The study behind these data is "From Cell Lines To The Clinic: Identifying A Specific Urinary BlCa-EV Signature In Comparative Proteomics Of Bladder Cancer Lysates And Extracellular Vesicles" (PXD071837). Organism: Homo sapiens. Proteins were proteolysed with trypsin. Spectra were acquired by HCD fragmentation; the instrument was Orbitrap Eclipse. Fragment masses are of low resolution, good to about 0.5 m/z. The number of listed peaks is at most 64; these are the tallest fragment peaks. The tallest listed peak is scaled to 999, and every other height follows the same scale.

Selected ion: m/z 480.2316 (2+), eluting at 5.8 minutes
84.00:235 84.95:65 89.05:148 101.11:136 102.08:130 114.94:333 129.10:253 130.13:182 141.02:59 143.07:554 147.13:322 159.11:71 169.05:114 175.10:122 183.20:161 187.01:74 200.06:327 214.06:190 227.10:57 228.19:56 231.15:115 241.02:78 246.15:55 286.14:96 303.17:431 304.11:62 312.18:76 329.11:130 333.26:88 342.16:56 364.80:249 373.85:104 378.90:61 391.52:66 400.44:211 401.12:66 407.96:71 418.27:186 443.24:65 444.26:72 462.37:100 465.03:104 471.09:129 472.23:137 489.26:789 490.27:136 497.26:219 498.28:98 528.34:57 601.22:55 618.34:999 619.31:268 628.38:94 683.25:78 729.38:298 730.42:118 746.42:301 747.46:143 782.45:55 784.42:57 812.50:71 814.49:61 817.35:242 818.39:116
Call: AAAQEADGAR
Posterior probability: 99%
Not ruled out: none
Modifications: none | Formula: C37H62N14O16 | Calculated mass: 958.4468 Da | Precursor mass error: +1.9 ppm | Intensity explained: 47% | Bonds covered: 8 of 9 | Protein match: Putative lipid scramblase CLPTM1 (CLPTM1, O96005) | Measured neutral mass: 958.449 Da | Order not shown by the fragments: none
Assignments:
84.00 235 ?
84.95 65 ?
89.05 148 ?
101.11 136 ?
102.08 130 ?
114.94 333 ?
129.10 253 ?
130.13 182 ?
141.02 59 ?
143.07 554 b2
147.13 322 ?
159.11 71 ?
169.05 114 ?
175.10 122 y1
183.20 161 ?
187.01 74 ?
200.06 327 ?
214.06 190 b3
227.10 57 ?
228.19 56 ?
231.15 115 ?
241.02 78 ?
246.15 55 y2
286.14 96 y3-NH3
303.17 431 y3
304.11 62 ?
312.18 76 ?
329.11 130 ?
333.26 88 ?
342.16 56 b4
364.80 249 ?
373.85 104 y7++
378.90 61 ?
391.52 66 ?
400.44 211 ?
401.12 66 y4-NH3
407.96 71 ?
418.27 186 y4
443.24 65 a5
444.26 72 ?
462.37 100 ?
465.03 104 ?
471.09 129 ?
472.23 137 ?
489.26 789 y5
490.27 136 y5 isotope
497.26 219 ?
498.28 98 ?
528.34 57 ?
601.22 55 y6-NH3
618.34 999 y6
619.31 268 y6 isotope
628.38 94 ?
683.25 78 ?
729.38 298 ?
730.42 118 ?
746.42 301 y7
747.46 143 y7 isotope
782.45 55 ?
784.42 57 ?
812.50 71 ?
814.49 61 ?
817.35 242 y8
818.39 116 y8 isotope